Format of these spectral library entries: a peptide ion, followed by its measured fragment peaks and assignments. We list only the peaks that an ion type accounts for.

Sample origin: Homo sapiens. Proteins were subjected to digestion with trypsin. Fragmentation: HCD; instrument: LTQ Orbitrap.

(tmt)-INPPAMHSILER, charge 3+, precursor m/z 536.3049
110.071 (I=100) [Imm-H]
112.087 (I=3) [Imm-R-NH3]
158.092 (I=6) [y1-NH3]
173.129 (I=3) [SI-CO internal]
175.119 (I=27) [y1]
201.124 (I=5) [SI internal]
225.099 (I=5) [HS internal]
230.171 (I=51) [intact tag]
287.136 (I=3) [y2-NH3]
315.260 (I=6) [a1]
343.255 (I=13) [b1]
400.220 (I=3) [y3-NH3]
417.246 (I=4) [y3]
429.302 (I=3) [a2]
457.298 (I=57) [b2]
530.327 (I=5) [y4]
554.352 (I=6) [b3]
617.363 (I=23) [y5]
694.445 (I=6) [a5]
722.440 (I=14) [b5]
754.421 (I=13) [y6]
853.482 (I=7) [b6]
885.462 (I=4) [y7]
956.500 (I=3) [y8]
1053.555 (I=4) [y9]
Certainty: 99%

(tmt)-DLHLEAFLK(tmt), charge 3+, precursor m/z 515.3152
110.071 (I=100) [Imm-H]
120.081 (I=25) [Imm-F]
230.171 (I=49) [intact tag]
298.175 (I=47) [b3++]
345.198 (I=52) [b1]
354.714 (I=8) [b4++]
376.277 (I=72) [y1]
419.237 (I=28) [b5++]
430.287 (I=9) [a2]
458.282 (I=68) [b2]
489.360 (I=42) [y2]
567.346 (I=10) [a3]
595.341 (I=50) [b3]
707.469 (I=20) [y4]
836.508 (I=10) [y5]
Certainty: 99%

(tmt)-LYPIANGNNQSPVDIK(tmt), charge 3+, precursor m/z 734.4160
136.076 (I=86) [Imm-Y]
157.097 (I=6) [SP-CO internal]
158.093 (I=6) [AN-CO internal]
169.134 (I=26) [PV-CO internal]
172.072 (I=6) [NG internal]
183.149 (I=9) [PI-CO internal]
185.092 (I=7) [SP internal]
186.088 (I=5) [AN internal]
197.129 (I=8) [PV internal]
211.145 (I=4) [PI internal]
230.171 (I=100) [intact tag]
243.109 (I=6) [NQ internal]
312.156 (I=12) [PVD internal]
315.260 (I=19) [a1]
343.255 (I=46) [b1]
376.276 (I=69) [y1]
400.758 (I=7) [y5++]
478.324 (I=12) [a2]
489.360 (I=81) [y2]
506.318 (I=100) [b2]
603.371 (I=16) [b3]
604.387 (I=63) [y3]
688.460 (I=18) [a4]
703.456 (I=14) [y4]
716.456 (I=53) [b4]
759.499 (I=7) [a5]
787.494 (I=25) [b5]
800.509 (I=49) [y5]
887.539 (I=14) [y6]
901.539 (I=11) [b6]
958.555 (I=7) [b7]
1072.603 (I=6) [b8]
Certainty: 99%

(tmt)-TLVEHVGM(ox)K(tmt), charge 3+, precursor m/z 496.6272
110.071 (I=100) [Imm-H]
209.140 (I=4) [HV-CO internal]
230.170 (I=18) [intact tag]
237.135 (I=2) [HV internal]
239.113 (I=1) [EH-CO internal]
249.098 (I=2) [EH-H2O internal]
267.109 (I=3) [EH internal]
303.224 (I=1) [a1]
331.218 (I=7) [b1]
376.276 (I=13) [y1]
396.239 (I=5) [b5-H2O++]
405.240 (I=15) [b5++]
416.307 (I=2) [a2]
444.302 (I=19) [b2]
459.312 (I=5) [y2-CH4SO]
515.377 (I=4) [a3]
516.335 (I=43) [y3-CH4SO]
543.371 (I=24) [b3]
580.332 (I=7) [y3]
615.403 (I=14) [y4-CH4SO]
644.419 (I=8) [a4]
672.413 (I=55) [b4]
679.402 (I=2) [y4]
752.463 (I=1) [y5-CH4SO]
781.477 (I=3) [a5]
809.472 (I=4) [b5]
Certainty: 99%